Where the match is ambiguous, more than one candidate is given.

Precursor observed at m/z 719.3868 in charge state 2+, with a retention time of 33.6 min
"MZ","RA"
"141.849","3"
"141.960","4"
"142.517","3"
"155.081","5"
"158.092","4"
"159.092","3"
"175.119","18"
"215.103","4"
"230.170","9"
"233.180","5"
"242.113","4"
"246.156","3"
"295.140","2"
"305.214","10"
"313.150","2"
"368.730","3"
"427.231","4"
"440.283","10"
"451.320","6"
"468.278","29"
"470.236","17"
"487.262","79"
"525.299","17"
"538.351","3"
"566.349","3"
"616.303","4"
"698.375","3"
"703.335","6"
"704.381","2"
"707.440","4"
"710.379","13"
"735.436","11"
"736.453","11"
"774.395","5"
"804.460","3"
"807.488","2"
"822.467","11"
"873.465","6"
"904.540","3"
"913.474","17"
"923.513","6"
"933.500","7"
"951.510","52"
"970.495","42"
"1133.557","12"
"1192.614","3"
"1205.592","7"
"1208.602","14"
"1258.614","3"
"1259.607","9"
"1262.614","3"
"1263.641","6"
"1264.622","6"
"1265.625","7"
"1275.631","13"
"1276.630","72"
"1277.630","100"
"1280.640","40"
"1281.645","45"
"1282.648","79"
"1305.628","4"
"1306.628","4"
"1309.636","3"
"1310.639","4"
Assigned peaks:
| m/z | ion |
|---|---|
| 175.119 | y1 |
| 246.156 | y2 |
| 487.262 | y5 |
| 616.303 | y6 |
| 703.335 | y7 |
| 913.474 | y9 |
| 970.495 | y10 |
| 468.278 | b1 |
| 525.299 | b2 |
| 735.436 | b4 |
| 822.467 | b5 |
| 951.510 | b6 |
| 1192.614 | b9 |
| 158.092 | y1-NH3 |
| 470.236 | y5-NH3 |
| 804.460 | b5-H2O |
| 933.500 | b6-H2O |
| 440.283 | a1 |
| 707.440 | a4 |
| 923.513 | a6 |
| 710.379 | parent-H2O++ |
| 242.113 | int PGS |
| 313.150 | int PGSA |
| 305.214 | intact tag |
Top candidate: [TMTpro]-YGPLSEPGSAR
Match probability: 99%
Chemical formula: C57[13C]7H101N15[15N]2O20; Theoretical neutral mass: 1436.7584 Da; Mass error: +0.4 ppm; Matched intensity: 42%; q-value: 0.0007; Source protein: WD repeat-containing protein 13 (Wdr13, Q91V09); Position in protein: 66-76; Protein's organism: Mus musculus; Order not shown by the fragments: P3-L4, P7-S9

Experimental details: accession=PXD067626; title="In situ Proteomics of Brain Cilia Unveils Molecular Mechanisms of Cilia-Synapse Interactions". Sample from Mus musculus. Sample conditions: extract: streptavidin-enriched biotinylated proteins; fraction: fraction 4. Protease used: trypsin. Fragmentation | HCD.